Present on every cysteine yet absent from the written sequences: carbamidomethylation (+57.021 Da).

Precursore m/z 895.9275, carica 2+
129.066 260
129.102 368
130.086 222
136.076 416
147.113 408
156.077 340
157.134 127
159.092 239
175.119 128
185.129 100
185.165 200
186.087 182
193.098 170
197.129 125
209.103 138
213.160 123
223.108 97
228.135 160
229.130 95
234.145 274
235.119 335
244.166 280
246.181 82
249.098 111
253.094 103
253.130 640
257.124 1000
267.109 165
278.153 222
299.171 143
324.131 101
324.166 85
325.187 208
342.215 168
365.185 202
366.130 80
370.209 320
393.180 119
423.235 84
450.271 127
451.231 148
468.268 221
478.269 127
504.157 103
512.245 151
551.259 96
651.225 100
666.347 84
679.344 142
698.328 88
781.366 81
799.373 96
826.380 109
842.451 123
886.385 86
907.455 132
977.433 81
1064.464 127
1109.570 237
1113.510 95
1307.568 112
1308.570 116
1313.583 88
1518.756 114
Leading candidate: VQAHDFTWQAEIMSK
Estimated probability: 99%
Modifications: none
Molecular formula: C80H119N21O24S
Calculated mass: 1789.8458 Da
Precursor mass error: -3.0 ppm
Explained intensity: 23%
Neutral mass: 1789.840 Da
Stretches of unproven order: V1-Q2, H4-D5, W8-Q9, A10-E11
Peak annotations: 147.113 -> y1; 234.145 -> y2; 365.185 -> y3; 478.269 -> y4; 228.135 -> b2; 299.171 -> b3; 551.259 -> b5; 698.328 -> b6; 799.373 -> b7; 1113.510 -> b9; 1313.583 -> b11; 129.102 -> y1-H2O; 130.086 -> y1-NH3; 781.366 -> b7-H2O; 159.092 -> Imm-W

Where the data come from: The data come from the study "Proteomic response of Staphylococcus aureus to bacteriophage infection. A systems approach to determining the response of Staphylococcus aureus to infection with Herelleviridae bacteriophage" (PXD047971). Species of origin: Staphylococcus aureus. Conditions of this sample: strain: SA191REV (sequence type 239); material: cells; medium: LB. Peptides were generated by digestion with trypsin. Spectra were acquired on Q Exactive HF.